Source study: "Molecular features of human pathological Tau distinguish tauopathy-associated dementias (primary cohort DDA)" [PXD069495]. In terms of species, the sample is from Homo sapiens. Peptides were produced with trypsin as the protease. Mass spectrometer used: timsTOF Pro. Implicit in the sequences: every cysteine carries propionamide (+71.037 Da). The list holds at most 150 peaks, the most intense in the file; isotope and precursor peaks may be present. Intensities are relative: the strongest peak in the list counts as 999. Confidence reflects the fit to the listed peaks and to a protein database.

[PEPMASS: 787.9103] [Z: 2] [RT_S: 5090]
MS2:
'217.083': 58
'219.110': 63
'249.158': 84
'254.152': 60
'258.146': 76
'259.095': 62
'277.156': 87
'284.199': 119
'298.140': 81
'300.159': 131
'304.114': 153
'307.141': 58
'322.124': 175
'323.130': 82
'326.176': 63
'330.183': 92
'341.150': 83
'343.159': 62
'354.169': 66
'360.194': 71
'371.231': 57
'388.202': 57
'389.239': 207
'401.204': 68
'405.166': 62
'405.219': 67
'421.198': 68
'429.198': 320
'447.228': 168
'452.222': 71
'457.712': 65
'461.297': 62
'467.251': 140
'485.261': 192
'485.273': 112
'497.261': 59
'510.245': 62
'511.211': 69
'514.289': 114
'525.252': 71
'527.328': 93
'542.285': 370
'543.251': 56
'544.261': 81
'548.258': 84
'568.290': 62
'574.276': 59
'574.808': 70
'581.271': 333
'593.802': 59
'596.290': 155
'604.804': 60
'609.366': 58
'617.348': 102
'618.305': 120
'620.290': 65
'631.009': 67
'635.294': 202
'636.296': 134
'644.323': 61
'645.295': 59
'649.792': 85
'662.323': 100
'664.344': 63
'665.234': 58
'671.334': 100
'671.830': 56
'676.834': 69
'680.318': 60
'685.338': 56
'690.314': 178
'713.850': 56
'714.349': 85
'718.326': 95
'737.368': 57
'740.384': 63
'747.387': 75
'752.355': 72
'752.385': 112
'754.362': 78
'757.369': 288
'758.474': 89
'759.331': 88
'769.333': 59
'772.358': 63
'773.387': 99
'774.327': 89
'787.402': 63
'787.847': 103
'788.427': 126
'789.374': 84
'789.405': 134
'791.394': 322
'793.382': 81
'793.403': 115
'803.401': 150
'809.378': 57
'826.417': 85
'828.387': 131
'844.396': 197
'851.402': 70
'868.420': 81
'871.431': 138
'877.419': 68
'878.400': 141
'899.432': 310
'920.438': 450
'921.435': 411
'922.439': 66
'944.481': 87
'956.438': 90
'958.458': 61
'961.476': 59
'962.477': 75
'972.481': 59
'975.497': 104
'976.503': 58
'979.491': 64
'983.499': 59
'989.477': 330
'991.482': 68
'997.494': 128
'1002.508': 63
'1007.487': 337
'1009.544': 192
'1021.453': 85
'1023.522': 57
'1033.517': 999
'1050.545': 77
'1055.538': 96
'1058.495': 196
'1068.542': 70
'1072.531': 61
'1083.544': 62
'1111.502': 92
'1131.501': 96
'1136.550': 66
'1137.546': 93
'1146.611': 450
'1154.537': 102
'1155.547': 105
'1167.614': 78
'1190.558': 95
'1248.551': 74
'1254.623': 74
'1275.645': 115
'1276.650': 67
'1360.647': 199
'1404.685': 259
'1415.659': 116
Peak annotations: y(2)-H2O+ at 258.146; b(3)+ at 300.159; y(3)-H2O+ at 371.231; y(3)+ at 389.239; a(4)+ at 401.204; b(4)+ at 429.198; int EELL at 485.261; a(5)+ at 514.289; b(5)+ at 542.285; y(5)+ at 617.348; y(12)++ at 752.385; y(6)-H2O+ at 773.387; y(6)+ at 791.394; y(7)+ at 920.438; y(7)+ isotope at 921.435; y(7)+ 2nd isotope at 922.439; b(8)+ at 958.458; y(8)+ at 1033.517; y(9)+ at 1146.611; y(10)+ at 1275.645; y(10)+ isotope at 1276.650; y(11)+ at 1404.685
Match: AVEELLECLDLEK
Estimated probability: 0.99
Formula: C68H115N15O25S
Error: +9.6 ppm
Bond coverage: 9 of 12
Precursor neutral mass: 1573.806 Da